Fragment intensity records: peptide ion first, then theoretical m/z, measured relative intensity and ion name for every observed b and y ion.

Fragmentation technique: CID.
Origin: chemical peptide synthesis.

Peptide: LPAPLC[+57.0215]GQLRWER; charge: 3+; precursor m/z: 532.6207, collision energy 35
175.119 2 = y_1
211.144 6 = b_2
245.624 1 = y_3++
282.181 5 = b_3
304.162 1 = y_2
323.675 1 = y_4++
379.234 1 = b_4
380.217 1 = y_5++
444.246 1 = y_6++
472.757 2 = y_7++
490.241 1 = y_3
492.318 1 = b_5
552.772 5 = y_8++
553.811 1 = b_10++
609.314 5 = y_9++
646.342 1 = y_4
652.349 1 = b_6
657.840 100 = y_10++
693.359 66 = y_11++
709.370 1 = b_7
711.372 3 = b_12++
741.885 33 = y_12++
759.426 1 = y_5
837.429 3 = b_8
887.485 1 = y_6
944.506 1 = y_7
950.513 1 = b_9

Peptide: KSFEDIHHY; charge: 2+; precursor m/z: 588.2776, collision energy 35
182.081 1 = y_1
216.134 3 = b_2
285.145 1 = y_4++
304.140 1 = b_5++
319.140 56 = y_2
363.203 1 = b_3
407.180 3 = y_6++
429.211 3 = b_7++
456.199 14 = y_3
480.714 3 = y_7++
492.245 5 = b_4
497.741 100 = b_8++
524.230 19 = y_8++
569.283 41 = y_4
607.272 39 = b_5
684.310 15 = y_5
720.356 10 = b_6
813.353 11 = y_6
857.415 85 = b_7
960.421 20 = y_7
994.474 3 = b_8
1047.453 47 = y_8

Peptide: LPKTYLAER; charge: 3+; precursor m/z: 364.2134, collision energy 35
152.584 1 = y_2++
170.123 1 = b_3++
175.119 6 = y_1
188.103 5 = y_3++
211.144 4 = b_2
244.645 10 = y_4++
302.179 7 = b_5++
304.162 15 = y_2
339.239 1 = b_3
358.721 11 = b_6++
375.199 69 = y_3
394.239 5 = b_7++
440.287 1 = b_4
440.748 14 = y_7++
458.761 2 = b_8++
488.283 10 = y_4
489.274 100 = y_8++
603.350 9 = b_5
651.346 1 = y_5
716.434 3 = b_6
752.394 3 = y_6
787.471 1 = b_7